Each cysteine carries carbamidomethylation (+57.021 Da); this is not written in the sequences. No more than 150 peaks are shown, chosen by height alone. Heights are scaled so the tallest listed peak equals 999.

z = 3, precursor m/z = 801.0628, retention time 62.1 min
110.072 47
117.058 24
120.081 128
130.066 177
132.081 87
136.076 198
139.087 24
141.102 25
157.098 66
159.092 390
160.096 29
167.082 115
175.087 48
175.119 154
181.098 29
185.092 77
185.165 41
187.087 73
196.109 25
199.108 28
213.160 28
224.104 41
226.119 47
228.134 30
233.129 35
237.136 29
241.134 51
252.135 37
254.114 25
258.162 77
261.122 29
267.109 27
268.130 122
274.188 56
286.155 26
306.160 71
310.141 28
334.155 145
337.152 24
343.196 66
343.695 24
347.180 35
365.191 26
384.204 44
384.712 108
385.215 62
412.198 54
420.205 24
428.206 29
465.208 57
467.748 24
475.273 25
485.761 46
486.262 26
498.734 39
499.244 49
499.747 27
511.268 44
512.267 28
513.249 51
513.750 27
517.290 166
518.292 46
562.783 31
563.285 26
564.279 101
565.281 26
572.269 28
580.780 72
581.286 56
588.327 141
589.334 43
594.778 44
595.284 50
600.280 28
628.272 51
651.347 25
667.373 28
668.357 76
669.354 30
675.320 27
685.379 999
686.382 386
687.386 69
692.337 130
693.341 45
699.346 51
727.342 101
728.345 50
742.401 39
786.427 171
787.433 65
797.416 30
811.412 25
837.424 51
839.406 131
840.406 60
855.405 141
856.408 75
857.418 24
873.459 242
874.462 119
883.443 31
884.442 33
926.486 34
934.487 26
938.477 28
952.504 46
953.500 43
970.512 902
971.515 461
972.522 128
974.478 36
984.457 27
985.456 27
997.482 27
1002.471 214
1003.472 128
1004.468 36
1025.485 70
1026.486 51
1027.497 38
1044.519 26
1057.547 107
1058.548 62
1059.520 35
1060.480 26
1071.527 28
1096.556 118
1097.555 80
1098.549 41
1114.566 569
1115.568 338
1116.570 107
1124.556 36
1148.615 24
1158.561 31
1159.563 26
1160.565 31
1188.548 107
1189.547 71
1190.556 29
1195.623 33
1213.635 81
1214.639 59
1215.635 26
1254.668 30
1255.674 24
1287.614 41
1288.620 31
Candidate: YPTEHVQFWVGSPSTPAGWVR [0.99]
PTMs: none | Calculated monoisotopic mass: 2400.1651 Da | Share of listed intensity explained: 79% | Bond coverage: 16 of 20 | Organism: Homo sapiens
Assignments: 110.072 = Imm-H | 120.081 = Imm-F | 136.076 = Imm-Y | 157.098 = internal VG | 159.092 = Imm-W | 160.096 = Imm-W isotope | 167.082 = internal SP-H2O | 175.119 = y1 | 181.098 = internal PT-H2O | 185.092 = internal SP | 199.108 = internal PT | 226.119 = internal PAG | 228.134 = internal VQ | 233.129 = a2 | 237.136 = internal HV | 261.122 = b2 | 267.109 = internal EH | 274.188 = y2 | 286.155 = y5-NH3^2 | 306.160 = internal FW-CO | 334.155 = internal FW | 343.196 = y6^2 | 343.695 = y6^2 isotope | 365.191 = internal HVQ | 384.712 = y7-H2O^2 | 385.215 = y7-H2O^2 isotope | 412.198 = internal PAGW | 428.206 = b7^2 | 465.208 = internal PTEH | 485.761 = y9^2 | 486.262 = y9^2 isotope | 511.268 = internal PAGWV | 512.267 = internal HVQF | 517.290 = y4 | 518.292 = y4 isotope | 564.279 = internal PTEHV | 565.281 = internal PTEHV isotope | 588.327 = y5 | 589.334 = y5 isotope | 594.778 = b9^2 | 595.284 = b9^2 isotope | 600.280 = a5 | 628.272 = b5 | 668.357 = y6-NH3 | 669.354 = y6-NH3 isotope | 685.379 = y6 | 686.382 = y6 isotope | 687.386 = y6 2nd isotope | 692.337 = internal PTEHVQ | 693.341 = internal PTEHVQ isotope | 699.346 = a6 | 727.342 = b6 | 728.345 = b6 isotope | 786.427 = y7 | 787.433 = y7 isotope | 855.405 = b7 | 856.408 = b7 isotope | 857.418 = b7 2nd isotope | 873.459 = y8 | 874.462 = y8 isotope | 952.504 = y9-H2O | 953.500 = y9-H2O isotope | 970.512 = y9 | 971.515 = y9 isotope | 972.522 = y9 2nd isotope | 974.478 = a8 | 984.457 = b8-H2O | 985.456 = b8-H2O isotope | 1002.471 = b8 | 1003.472 = b8 isotope | 1004.468 = b8 2nd isotope | 1057.547 = y10 | 1058.548 = y10 isotope | 1096.556 = y11-H2O | 1097.555 = y11-H2O isotope | 1098.549 = y11-H2O 2nd isotope | 1114.566 = y11 | 1115.568 = y11 isotope | 1116.570 = y11 2nd isotope | 1188.548 = b9 | 1189.547 = b9 isotope | 1190.556 = b9 2nd isotope | 1195.623 = y12-H2O | 1213.635 = y12 | 1214.639 = y12 isotope | 1215.635 = y12 2nd isotope | 1287.614 = b10 | 1288.620 = b10 isotope

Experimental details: Taxonomy: Homo sapiens. Fragmentation method: HCD.